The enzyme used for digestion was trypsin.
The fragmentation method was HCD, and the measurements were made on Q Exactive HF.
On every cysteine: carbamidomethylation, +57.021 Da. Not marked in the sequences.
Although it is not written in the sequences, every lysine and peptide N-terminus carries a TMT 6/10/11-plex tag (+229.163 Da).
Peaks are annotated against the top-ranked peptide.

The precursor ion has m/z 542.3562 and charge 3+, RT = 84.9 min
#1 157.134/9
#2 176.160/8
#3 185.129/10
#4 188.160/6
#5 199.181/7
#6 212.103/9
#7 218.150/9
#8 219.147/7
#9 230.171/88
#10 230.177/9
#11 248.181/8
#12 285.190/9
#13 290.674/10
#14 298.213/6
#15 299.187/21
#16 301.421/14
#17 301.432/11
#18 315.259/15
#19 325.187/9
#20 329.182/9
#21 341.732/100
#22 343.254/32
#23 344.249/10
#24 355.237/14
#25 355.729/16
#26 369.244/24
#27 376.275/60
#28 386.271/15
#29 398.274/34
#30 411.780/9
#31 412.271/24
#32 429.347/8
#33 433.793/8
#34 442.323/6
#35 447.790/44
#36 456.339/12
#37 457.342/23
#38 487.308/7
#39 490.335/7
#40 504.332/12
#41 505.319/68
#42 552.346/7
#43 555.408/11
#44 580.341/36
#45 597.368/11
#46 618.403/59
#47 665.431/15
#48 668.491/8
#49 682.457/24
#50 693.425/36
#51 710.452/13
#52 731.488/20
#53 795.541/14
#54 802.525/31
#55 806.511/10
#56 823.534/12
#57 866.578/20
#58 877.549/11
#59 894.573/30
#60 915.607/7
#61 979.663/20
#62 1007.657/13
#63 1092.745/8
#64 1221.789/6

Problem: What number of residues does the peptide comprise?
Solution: Number of residues: 10.

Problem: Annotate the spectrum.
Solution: {"157.13": "internal IA-CO", "185.13": "internal IA", "212.10": "internal PN", "230.17": "cleaved tag", "290.67": "b3-NH3++", "298.21": "internal IIA", "299.19": "b3++", "325.19": "internal PNI", "355.73": "b4++", "376.28": "y1", "386.27": "b1", "412.27": "b5++", "447.79": "b6++", "487.31": "y2-H2O", "504.33": "b7++", "505.32": "y2", "580.34": "b3-NH3", "597.37": "b3", "618.40": "y3", "682.46": "a4", "693.43": "b4-NH3", "710.45": "b4", "731.49": "y4", "795.54": "a5", "802.53": "y5", "806.51": "b5-NH3", "823.53": "b5", "866.58": "a6", "877.55": "b6-NH3", "894.57": "b6", "915.61": "y6", "979.66": "a7", "1007.66": "b7", "1221.79": "y9-H2O"}

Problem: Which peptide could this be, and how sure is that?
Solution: RPNIIALLEK, probability 99%